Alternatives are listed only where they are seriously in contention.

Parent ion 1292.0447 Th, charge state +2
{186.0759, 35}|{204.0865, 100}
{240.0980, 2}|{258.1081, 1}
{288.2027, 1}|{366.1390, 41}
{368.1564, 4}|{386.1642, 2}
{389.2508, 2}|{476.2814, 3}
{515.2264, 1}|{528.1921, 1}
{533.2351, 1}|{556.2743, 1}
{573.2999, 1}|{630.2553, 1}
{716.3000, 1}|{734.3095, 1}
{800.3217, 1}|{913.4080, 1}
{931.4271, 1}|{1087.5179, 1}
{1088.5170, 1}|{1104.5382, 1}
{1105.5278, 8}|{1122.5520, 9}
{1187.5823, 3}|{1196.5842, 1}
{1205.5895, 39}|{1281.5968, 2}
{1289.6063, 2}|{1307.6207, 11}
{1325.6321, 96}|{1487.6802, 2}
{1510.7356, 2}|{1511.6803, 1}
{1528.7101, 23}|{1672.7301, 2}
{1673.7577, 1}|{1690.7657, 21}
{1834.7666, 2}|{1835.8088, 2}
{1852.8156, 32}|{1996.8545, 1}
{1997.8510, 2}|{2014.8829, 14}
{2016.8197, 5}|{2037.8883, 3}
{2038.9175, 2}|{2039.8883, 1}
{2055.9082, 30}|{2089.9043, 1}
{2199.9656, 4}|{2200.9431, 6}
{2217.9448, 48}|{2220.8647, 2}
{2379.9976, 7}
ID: EQQFN[+1460.5288]STIR
Match probability: 0.90
Modified residues: an N-glycan of composition HexNAc4Hex4 on N5
Chemical formula: C103H167N19O57
Calculated mass: 2582.0753 Da
Precursor error: -0.2 ppm
Intensity explained: 67%
Bonds covered: 6 of 8
Residues the ladder does not order: E1-Q2, I8-R9
Matched peaks: 288.2027 -> y2 +IR, 389.2508 -> y3 +T, 476.2814 -> y4 +S, 258.1081 -> b2 +EQ, 386.1642 -> b3 +Q, 533.2351 -> b4 +F, 734.3095 -> b6 +NS, 573.2999 -> y5-NH3, 240.0980 -> b2-H2O, 368.1564 -> b3-H2O, 515.2264 -> b4-H2O, 630.2553 -> b5-NH3, 716.3000 -> b6-H2O, 186.0759 -> HexNAc-H2O, 204.0865 -> HexNAc, 366.1390 -> HexHexNAc, 528.1921 -> Hex2HexNAc, 1122.5520 -> Y0, 1325.6321 -> Y1, 1528.7101 -> Y2, 1690.7657 -> Y3, 1852.8156 -> Y4, 2014.8829 -> Y5

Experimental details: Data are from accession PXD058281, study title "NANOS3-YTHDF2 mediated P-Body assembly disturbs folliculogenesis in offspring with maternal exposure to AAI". The sample was sourced from Mus musculus. Experimental condition: extract: DDX6 immunoprecipitation. The proteins had been digested by trypsin. Measured on Q Exactive HF (HCD).